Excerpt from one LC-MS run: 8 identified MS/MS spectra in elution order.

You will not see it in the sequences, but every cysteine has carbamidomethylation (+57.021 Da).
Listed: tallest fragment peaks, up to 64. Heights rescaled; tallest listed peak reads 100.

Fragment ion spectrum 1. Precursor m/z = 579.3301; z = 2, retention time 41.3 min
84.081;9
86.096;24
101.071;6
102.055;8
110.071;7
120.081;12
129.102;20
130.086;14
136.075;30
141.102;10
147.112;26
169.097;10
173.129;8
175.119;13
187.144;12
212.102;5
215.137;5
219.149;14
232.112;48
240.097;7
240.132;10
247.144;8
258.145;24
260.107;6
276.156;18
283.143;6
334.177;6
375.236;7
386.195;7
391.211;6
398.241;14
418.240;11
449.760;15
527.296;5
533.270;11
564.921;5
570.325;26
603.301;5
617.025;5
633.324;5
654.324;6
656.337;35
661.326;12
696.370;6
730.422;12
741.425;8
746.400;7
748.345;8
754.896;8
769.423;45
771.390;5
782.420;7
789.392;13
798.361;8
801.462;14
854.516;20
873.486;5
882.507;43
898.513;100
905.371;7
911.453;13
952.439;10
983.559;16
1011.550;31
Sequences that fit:
- QRLEELLEK (prob. 0.99)
Fragment annotation:
84.081,K-NH3 immonium
86.096,L/I immonium
101.071,a1
102.055,E immonium
129.102,y1-H2O
130.086,y1-NH3
147.112,y1
258.145,y2-H2O
276.156,y2
527.296,b4
570.325,prec-H2O^2
656.337,b5
741.425,a6
769.423,b6
854.516,a7
882.507,b7
983.559,a8
1011.550,b8
Likely interfering peptide: CVPANLQSIR [z=2] - y1 175.119, b2 260.107, y3 375.236, y6 730.422, y7 801.462, y8 898.513

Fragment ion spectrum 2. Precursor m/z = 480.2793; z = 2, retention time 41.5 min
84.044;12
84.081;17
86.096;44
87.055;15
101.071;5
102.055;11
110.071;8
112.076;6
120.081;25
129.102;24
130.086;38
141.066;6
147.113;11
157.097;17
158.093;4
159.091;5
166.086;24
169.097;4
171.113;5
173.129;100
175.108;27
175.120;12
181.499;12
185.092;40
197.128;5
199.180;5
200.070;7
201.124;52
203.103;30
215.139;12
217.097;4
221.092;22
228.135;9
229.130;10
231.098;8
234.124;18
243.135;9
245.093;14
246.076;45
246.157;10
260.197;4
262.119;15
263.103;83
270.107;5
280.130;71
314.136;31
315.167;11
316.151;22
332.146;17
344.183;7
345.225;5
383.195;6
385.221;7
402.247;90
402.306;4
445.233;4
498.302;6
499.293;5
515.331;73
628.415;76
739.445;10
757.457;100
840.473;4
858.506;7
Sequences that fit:
- TTELLGVAR (prob. 0.99)
Fragment annotation:
84.044,E-H2O immonium
86.096,L/I immonium
102.055,E immonium
129.102,internal GV-CO
157.097,internal GV
158.093,y1-NH3
171.113,internal LG
175.108,a2
175.120,y1
185.092,b2-H2O
203.103,b2
215.139,internal EL-CO
228.135,internal GVA
229.130,y2-NH3
231.098,internal TE
243.135,internal EL
246.157,y2
314.136,b3-H2O
332.146,b3
344.183,internal TEL
345.225,y3
385.221,y4-NH3
402.247,y4
445.233,b4
498.302,y5-NH3
515.331,y5
628.415,y6
739.445,y7-H2O
757.457,y7
858.506,y8

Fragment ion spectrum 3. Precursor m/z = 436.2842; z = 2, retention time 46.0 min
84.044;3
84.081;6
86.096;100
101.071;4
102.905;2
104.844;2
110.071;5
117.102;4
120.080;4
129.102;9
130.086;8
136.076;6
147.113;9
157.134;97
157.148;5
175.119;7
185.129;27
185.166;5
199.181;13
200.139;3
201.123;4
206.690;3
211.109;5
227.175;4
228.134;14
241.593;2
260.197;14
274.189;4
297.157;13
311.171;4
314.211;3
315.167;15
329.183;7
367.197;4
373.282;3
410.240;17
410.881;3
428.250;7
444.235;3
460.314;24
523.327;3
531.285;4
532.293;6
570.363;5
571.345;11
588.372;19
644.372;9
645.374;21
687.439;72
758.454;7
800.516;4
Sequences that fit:
- AIVQSIIK (prob. 0.99)
Fragment annotation:
84.044,Q-NH3 immonium
84.081,K-NH3 immonium
86.096,L/I immonium
101.071,Q immonium
129.102,y1-H2O
130.086,y1-NH3
147.113,y1
157.134,a2
185.129,b2
199.181,internal II-CO
200.139,internal VQ-CO
201.123,internal SI
227.175,internal II
228.134,internal VQ
260.197,y2
297.157,internal VQS-H2O
311.171,internal QSI-H2O
314.211,internal SII
315.167,internal VQS
329.183,internal QSI
373.282,y3
428.250,internal IVQS
460.314,y4
570.363,y5-H2O
571.345,y5-NH3
588.372,y5
687.439,y6

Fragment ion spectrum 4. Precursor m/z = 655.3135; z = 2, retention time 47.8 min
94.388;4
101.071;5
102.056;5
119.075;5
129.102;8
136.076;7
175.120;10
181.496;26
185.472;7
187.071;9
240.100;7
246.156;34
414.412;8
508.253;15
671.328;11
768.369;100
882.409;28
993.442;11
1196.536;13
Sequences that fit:
- LGEQNPYFDAR (prob. 0.99)
Fragment annotation:
101.071,Q immonium
102.056,E immonium
136.076,Y immonium
175.120,y1
187.071,internal GE
246.156,y2
508.253,y4
768.369,y6
882.409,y7
993.442,y8-NH3
1196.536,y10

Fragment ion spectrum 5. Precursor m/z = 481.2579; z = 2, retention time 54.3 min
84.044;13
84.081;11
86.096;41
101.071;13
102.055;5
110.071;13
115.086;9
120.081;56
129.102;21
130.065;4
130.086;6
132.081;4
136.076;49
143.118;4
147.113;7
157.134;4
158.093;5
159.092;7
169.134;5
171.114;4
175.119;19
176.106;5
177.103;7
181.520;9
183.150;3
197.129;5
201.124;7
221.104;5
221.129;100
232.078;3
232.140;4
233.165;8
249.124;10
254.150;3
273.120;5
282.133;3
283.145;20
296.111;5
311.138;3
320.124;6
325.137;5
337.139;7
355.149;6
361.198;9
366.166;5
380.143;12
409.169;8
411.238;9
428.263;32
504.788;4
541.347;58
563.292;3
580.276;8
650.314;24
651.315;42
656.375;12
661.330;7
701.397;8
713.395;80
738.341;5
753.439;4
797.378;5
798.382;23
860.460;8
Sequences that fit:
- TFGDLPVGR (prob. 0.99)
Fragment annotation:
86.096,L/I immonium
120.081,F immonium
158.093,y1-NH3
169.134,internal PV-CO
175.119,y1
197.129,internal PV
221.129,a2
232.140,y2
249.124,b2
254.150,internal PVG
320.124,internal FGD
411.238,y4-NH3
428.263,y4
541.347,y5
656.375,y6
713.395,y7
860.460,y8

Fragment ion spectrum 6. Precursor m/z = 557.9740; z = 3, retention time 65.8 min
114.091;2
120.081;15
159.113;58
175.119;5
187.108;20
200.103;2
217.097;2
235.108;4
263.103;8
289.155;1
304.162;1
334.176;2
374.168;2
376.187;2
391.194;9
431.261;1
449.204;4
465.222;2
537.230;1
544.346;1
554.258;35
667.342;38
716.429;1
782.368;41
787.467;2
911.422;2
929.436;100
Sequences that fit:
- AGAASSVAAAQATALAAAAK (prob. 0.90)
Fragment annotation:
200.103,b3
431.261,y5
544.346,y6
716.429,y8
787.467,y9
Likely interfering peptide: SVFDIYSER [z=2] - y1 175.119, b2 187.108, y2 304.162, b3 334.176, y3 391.194, b4 449.204, y4 554.258, y5 667.342, y6 782.368, y7 929.436

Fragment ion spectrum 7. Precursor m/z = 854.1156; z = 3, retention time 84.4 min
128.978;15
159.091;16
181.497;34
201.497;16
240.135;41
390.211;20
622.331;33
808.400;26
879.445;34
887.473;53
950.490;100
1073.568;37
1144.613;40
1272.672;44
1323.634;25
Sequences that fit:
- AHGVSAVWAAPAAVQASVQQQLQSR (prob. 0.90)
Fragment annotation:
159.091,W immonium
240.135,internal AAP
390.211,y3
622.331,b7
808.400,b8
879.445,b9
887.473,y7
950.490,b10
1073.568,y9
1144.613,y10
1272.672,y11

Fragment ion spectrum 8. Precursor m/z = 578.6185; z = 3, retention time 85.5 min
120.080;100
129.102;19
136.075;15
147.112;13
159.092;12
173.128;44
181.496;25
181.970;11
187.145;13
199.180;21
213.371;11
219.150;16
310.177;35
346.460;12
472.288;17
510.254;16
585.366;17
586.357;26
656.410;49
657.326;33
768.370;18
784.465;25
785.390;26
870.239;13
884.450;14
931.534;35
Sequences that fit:
- TNDSTIAFVQFAEYK (prob. 0.90)
Fragment annotation:
120.080,F immonium
129.102,y1-H2O
136.075,Y immonium
147.112,y1
310.177,y2
510.254,y4
657.326,y5
768.370,y6-NH3
785.390,y6
884.450,y7
Likely interfering peptide: ILFQALPSLR [z=2] - y4 472.288, y6 656.410, y7 784.465, y8 931.534

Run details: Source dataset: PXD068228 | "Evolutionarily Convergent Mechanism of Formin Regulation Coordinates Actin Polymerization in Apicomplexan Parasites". Sample species: Toxoplasma gondii ME49. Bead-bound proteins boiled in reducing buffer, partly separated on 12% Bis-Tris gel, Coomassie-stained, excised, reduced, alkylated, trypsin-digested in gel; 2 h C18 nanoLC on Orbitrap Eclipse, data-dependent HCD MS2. Conditions of this sample: strain: ME49; extract: in-gel tryptic digest. The peptides result from digestion with trypsin. Tandem mass spectra were obtained on Orbitrap Eclipse.